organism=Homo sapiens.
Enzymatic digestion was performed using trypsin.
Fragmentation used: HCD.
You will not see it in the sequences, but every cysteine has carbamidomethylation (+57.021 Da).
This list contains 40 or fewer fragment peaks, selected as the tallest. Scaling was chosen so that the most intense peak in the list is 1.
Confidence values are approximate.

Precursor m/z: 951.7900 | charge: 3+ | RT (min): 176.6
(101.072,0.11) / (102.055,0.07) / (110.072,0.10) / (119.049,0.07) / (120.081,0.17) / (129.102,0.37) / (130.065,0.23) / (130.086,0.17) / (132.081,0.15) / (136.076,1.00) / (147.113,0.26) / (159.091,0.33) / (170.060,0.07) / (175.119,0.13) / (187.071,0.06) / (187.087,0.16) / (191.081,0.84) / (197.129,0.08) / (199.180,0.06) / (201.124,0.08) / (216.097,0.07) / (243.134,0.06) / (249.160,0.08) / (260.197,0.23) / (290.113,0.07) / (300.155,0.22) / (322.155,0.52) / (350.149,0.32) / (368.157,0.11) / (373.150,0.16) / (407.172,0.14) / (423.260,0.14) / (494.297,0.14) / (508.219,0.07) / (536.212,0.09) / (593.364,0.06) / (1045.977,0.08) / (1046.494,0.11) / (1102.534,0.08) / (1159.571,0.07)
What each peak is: 101.072 = immonium Q | 102.055 = immonium E | 120.081 = immonium F | 129.102 = y1-H2O | 130.086 = y1-NH3 | 136.076 = immonium Y | 147.113 = y1 | 159.091 = immonium W | 187.071 = int. GE | 201.124 = int. IS | 216.097 = int. SQ | 243.134 = int. EI | 260.197 = y2 | 300.155 = int. GEI | 322.155 = a2 | 350.149 = b2 | 373.150 = int. WGE | 407.172 = b3 | 423.260 = y3 | 494.297 = y4 | 508.219 = a4 | 536.212 = b4 | 593.364 = y5 | 1102.534 = y18 2+
Sequence: YWGEIISQQYNFDRDNTEVAYLK with an M+1 precursor
Match confidence: 0.90
PTMs: none; Theoretical neutral mass: 2851.3453 Da